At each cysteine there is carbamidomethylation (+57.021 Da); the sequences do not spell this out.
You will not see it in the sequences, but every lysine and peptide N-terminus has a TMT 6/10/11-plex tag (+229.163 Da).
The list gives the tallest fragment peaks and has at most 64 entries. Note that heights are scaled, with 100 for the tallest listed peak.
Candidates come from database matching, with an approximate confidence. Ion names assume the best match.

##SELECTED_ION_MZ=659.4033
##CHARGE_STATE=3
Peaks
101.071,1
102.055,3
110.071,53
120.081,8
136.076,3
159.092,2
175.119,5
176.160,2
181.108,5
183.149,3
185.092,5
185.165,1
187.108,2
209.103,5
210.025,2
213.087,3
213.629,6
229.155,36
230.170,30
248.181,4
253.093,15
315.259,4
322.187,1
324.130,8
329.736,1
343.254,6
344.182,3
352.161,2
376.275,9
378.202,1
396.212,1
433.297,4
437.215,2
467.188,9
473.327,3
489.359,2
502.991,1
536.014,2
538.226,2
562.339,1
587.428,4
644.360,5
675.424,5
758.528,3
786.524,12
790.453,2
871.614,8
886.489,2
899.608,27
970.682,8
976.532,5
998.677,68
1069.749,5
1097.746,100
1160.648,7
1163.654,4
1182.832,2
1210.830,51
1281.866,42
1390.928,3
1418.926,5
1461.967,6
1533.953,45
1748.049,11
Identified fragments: immonium Q = 101.071, immonium H = 110.071, int. AH-CO = 181.108, int. DP-CO = 185.092, int. AH = 209.103, int. DP = 213.087, y2+ = 229.155, cleaved tag = 230.170, int. HD = 253.093, int. IAH = 322.187, int. AHD = 324.130, b2++ = 329.736, y3+ = 344.182, int. HDV = 352.161, int. IAHD = 437.215, int. HDVD = 467.188, b1+ = 587.428, a3+ = 758.528, b3+ = 786.524, a4+ = 871.614, b4+ = 899.608, a5+ = 970.682, b5+ = 998.677, a6+ = 1069.749, b6+ = 1097.746, a7+ = 1182.832, b7+ = 1210.830, b8+ = 1281.866, a9+ = 1390.928, b9+ = 1418.926, b10+ = 1533.953, b12+ = 1748.049
Interpretation: KAQLVVIAHDVDPI 99%
Mods: only the fixed ones
Elemental formula: C85[13C]8H156N20[15N]2O24
Backbone bonds with an ion: 12 of 13
Source protein: Large ribosomal subunit protein eL8 (RPL7A, P62424)
Protein positions: 151-164
Taxon: Homo sapiens

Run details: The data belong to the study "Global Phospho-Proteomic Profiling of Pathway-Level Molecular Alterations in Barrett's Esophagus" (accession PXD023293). Organism: Homo sapiens. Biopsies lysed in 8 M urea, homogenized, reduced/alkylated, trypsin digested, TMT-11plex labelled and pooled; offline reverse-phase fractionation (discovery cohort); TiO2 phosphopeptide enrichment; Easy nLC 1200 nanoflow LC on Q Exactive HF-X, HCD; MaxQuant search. Sample details: material: esophageal biopsy; multiplexed: Barrett's esophagus, paired adjacent normal and non-Barrett's control biopsies. Protease: trypsin. Recorded on Q Exactive HF-X. Fragment peaks have been charge-reduced to 1+ wherever their charge could be determined.